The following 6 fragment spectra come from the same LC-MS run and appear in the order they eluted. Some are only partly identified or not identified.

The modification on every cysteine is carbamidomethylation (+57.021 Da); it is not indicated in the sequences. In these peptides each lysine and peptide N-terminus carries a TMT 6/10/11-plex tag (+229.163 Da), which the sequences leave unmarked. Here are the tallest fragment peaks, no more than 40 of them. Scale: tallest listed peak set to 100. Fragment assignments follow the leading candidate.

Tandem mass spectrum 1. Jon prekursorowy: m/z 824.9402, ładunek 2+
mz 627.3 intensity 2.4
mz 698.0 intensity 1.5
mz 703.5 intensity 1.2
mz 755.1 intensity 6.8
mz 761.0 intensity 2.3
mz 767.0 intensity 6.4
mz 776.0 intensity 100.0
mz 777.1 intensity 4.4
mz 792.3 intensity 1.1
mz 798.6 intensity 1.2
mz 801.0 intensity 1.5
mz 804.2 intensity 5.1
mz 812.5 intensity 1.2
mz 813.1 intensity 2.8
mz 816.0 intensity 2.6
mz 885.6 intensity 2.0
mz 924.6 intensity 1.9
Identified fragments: 627.3 (b5-H3PO4) | 776.0 (precursor-H3PO4++) | 816.0 (precursor-H2O++)
Sequence: GLASS[Phospho]PTGGALRPR (confidence 45%); or GLAS[Phospho]SPTGGALRPR (confidence 10%)

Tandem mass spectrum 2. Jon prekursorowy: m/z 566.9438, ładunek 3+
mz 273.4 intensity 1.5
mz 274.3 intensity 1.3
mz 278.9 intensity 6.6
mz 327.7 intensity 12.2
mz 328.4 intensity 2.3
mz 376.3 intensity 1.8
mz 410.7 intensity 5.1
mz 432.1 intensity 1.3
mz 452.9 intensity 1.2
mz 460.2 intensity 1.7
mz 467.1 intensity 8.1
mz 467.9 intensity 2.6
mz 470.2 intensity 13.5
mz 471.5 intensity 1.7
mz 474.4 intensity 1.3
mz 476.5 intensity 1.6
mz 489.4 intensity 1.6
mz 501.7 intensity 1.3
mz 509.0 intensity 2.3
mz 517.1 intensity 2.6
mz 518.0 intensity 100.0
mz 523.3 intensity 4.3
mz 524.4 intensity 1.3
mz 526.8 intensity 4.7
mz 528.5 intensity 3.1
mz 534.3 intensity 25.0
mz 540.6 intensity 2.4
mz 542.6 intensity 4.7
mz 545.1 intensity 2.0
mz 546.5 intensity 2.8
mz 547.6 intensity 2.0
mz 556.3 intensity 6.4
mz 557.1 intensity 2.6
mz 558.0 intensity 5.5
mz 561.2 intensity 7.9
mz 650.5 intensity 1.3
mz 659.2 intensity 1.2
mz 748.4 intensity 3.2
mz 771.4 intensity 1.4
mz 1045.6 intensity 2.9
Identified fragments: 470.2 (y4) | 748.4 (y6) | 1045.6 (y9) | 523.3 (y9++) | 556.3 (b3-H3PO4) | 278.9 (b3-H3PO4++) | 467.1 (b6-H2O++) | 327.7 (b3++ or b4-H3PO4++) | 534.3 (precursor-H3PO4+++) | 561.2 (precursor-H2O+++) | 557.1 (b3-H3PO4 iso1)
Sequence: SRT[Phospho]PSLPT[Phospho]PPTR (confidence 40%); or S[Phospho]RTPSLPT[Phospho]PPTR (confidence 25%); or SRT[Phospho]PS[Phospho]LPTPPTR (confidence 15%); or S[Phospho]RTPS[Phospho]LPTPPTR (confidence 10%)

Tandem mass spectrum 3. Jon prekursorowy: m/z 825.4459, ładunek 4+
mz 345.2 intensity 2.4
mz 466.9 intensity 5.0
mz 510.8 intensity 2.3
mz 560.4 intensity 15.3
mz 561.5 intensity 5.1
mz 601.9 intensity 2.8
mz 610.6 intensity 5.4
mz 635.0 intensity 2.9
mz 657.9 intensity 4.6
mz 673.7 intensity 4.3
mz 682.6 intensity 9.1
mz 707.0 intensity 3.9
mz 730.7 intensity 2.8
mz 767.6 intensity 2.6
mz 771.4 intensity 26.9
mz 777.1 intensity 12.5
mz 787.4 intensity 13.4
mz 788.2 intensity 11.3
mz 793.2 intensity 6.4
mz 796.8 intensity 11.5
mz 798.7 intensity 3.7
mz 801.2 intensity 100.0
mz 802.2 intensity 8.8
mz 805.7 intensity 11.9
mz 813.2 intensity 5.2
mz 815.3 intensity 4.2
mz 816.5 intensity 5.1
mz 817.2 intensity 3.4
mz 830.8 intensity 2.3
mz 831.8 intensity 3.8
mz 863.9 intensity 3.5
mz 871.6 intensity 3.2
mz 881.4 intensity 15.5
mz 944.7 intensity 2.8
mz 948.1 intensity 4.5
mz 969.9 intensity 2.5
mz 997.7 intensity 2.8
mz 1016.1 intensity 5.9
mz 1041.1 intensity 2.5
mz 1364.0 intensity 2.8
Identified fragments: 560.4 (y3) | 635.0 (y7++) | 707.0 (y9++) | 345.2 (b1) | 466.9 (b4++) | 610.6 (b7++) | 682.6 (b9++) | 787.4 (b11++) | 1016.1 (b16++) | 657.9 (y9-H3PO4++) | 948.1 (y15-H3PO4++) | 881.4 (b20-H3PO4+++) | 771.4 (y10++ or y11-H3PO4++) | 801.2 (precursor-H3PO4++++) | 561.5 (y3 iso1)
Sequence: DKTESVTSGPLSPEGSPSKS[Phospho]PSK (confidence 75%); or DKTESVTSGPLSPEGSPS[Phospho]KSPSK (confidence 15%); or DKTESVTSGPLSPEGS[Phospho]PSKSPSK (confidence 5%)

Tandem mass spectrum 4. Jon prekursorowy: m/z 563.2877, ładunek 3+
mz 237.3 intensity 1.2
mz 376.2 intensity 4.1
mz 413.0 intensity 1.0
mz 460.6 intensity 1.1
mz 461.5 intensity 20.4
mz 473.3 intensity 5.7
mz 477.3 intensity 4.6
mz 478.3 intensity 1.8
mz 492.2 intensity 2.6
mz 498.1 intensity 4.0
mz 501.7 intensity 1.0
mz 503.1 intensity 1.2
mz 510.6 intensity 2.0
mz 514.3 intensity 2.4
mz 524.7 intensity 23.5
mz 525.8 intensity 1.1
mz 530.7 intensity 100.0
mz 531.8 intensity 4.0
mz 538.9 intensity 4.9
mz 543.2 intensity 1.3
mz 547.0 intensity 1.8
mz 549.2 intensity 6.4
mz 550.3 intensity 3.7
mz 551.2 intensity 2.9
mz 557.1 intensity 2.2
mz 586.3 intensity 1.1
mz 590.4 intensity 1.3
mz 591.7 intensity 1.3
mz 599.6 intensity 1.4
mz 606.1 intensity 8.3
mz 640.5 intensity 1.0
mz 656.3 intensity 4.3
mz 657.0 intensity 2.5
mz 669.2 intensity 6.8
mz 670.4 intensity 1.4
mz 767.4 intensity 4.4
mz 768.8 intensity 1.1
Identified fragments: 376.2 (y1) | 461.5 (y6++) | 767.4 (b5) | 524.7 (b8++) | 657.0 (b10++) | 530.7 (precursor-H3PO4+++)
Sequence: VGSLT[Phospho]PPSS[Phospho]PK (confidence 90%)

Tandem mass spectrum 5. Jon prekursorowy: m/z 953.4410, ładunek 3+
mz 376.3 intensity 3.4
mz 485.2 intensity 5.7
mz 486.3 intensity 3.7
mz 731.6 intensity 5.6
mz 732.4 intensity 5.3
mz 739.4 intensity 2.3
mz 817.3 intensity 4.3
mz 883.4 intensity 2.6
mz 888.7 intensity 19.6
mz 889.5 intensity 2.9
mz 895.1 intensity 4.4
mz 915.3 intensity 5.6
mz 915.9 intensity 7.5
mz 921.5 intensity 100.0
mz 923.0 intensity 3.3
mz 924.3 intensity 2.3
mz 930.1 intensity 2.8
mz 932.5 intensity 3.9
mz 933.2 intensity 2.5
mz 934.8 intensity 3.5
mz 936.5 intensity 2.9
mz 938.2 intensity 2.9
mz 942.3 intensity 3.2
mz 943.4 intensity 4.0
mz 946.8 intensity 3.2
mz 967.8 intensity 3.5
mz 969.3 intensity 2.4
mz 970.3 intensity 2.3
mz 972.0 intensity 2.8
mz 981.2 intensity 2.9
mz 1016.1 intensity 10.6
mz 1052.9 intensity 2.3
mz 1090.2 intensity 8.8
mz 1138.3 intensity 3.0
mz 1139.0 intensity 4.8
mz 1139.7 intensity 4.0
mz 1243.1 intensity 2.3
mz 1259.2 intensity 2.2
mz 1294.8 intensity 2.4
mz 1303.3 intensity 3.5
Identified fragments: 376.3 (y1) | 731.6 (y4) | 1090.2 (y17++) | 485.2 (b3-H3PO4) | 936.5 (b15-H3PO4++) | 972.0 (b16-H3PO4++)
Sequence: SVS[Phospho]PGVT[Phospho]QAVVEEHCASPEEK (confidence 35%); or S[Phospho]VS[Phospho]PGVTQAVVEEHCASPEEK (confidence 25%); or SVS[Phospho]PGVTQAVVEEHCAS[Phospho]PEEK (confidence 10%); or S[Phospho]VSPGVT[Phospho]QAVVEEHCASPEEK (confidence 10%)

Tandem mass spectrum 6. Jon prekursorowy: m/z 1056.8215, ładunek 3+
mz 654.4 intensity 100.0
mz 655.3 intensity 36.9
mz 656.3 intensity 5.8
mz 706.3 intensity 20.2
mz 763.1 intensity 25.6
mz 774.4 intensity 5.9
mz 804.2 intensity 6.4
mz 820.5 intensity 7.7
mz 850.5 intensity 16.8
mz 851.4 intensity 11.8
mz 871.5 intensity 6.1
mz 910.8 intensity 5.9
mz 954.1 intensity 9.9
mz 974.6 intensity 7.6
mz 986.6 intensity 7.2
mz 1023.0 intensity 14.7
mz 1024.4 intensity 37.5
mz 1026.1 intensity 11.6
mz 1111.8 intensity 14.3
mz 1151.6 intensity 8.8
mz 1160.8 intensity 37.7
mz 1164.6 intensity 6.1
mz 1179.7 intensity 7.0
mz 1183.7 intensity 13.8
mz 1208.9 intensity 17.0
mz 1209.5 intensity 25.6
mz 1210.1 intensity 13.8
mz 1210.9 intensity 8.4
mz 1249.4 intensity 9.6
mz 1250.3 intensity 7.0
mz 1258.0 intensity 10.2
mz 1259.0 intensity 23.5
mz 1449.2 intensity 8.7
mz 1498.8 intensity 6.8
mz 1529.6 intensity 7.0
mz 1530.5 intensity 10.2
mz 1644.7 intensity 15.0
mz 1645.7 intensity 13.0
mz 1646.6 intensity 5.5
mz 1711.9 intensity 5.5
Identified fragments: 654.4 (y6) | 850.5 (y8) | 1179.7 (y11) | 763.1 (y14++) | 820.5 (y15++) | 954.1 (y18++) | 804.2 (b4) | 1529.6 (b11) | 1644.7 (b12) | 871.5 (b13++) | 706.3 (b4-H3PO4) | 1164.6 (b8-H3PO4) | 986.6 (b15-H2O++) | 1209.5 (b20-H3PO4++) | 1258.0 (b20++ or b21-H3PO4++) | 1024.4 (precursor-H3PO4+++) | 655.3 (y6 iso1) | 851.4 (y8 iso1) | 1645.7 (b12 iso1)
Sequence: TYET[Phospho]PPPS[Phospho]PGLDPTFSNQPVPPDAVR (confidence 80%); or T[Phospho]YETPPPS[Phospho]PGLDPTFSNQPVPPDAVR (confidence 5%)

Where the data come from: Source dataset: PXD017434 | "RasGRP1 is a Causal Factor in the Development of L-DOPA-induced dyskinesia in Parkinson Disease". Source organism: Mus musculus. The study asks how striatal RasGRP1 contributes to L-DOPA-induced dyskinesia in a 6-hydroxydopamine lesioned mouse model of Parkinson disease. Striatum from wild type and RasGRP1 knockout mice treated with L-DOPA was analysed by TMT-labelled phosphoproteomics, with both genotypes multiplexed in each plex. Recorded for this sample: material: striatum; treatment: L-DOPA; extract: phosphopeptide enrichment (Fe-NTA). Peptides were produced with trypsin as the protease. For these measurements the instrument was Orbitrap Fusion and fragmentation was done by CID. Fragment tolerance: 0.5 m/z.